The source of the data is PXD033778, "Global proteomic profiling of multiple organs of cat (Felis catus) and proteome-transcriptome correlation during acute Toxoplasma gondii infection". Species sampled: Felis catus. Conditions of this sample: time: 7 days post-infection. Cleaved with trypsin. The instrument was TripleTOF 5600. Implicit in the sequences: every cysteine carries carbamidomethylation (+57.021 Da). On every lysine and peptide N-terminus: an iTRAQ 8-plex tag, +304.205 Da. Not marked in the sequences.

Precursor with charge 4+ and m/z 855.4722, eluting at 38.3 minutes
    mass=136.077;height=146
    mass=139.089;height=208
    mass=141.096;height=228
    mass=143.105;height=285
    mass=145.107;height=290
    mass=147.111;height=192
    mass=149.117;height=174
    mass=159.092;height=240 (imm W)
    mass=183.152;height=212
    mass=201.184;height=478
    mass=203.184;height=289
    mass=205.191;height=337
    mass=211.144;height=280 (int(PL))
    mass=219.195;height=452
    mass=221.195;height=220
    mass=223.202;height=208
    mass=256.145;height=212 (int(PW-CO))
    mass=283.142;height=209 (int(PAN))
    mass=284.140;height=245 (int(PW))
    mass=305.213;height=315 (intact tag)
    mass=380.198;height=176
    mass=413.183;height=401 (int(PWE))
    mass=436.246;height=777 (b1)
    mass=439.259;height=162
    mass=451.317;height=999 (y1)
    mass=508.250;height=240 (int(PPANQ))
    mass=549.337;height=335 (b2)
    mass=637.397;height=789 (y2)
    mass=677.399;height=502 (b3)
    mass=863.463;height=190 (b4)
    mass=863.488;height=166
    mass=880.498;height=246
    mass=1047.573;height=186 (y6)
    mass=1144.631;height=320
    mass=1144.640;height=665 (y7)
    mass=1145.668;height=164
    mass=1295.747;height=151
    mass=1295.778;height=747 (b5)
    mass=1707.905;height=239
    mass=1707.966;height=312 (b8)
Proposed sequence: MIQWKPWEPLVEEPPANQWK (prob. 99%)
Modified residues: only the fixed ones
Precursor error: -2.3 ppm
Matched intensity: 59%
Bonds covered: 10 of 19
Neutral mass: 3417.860 Da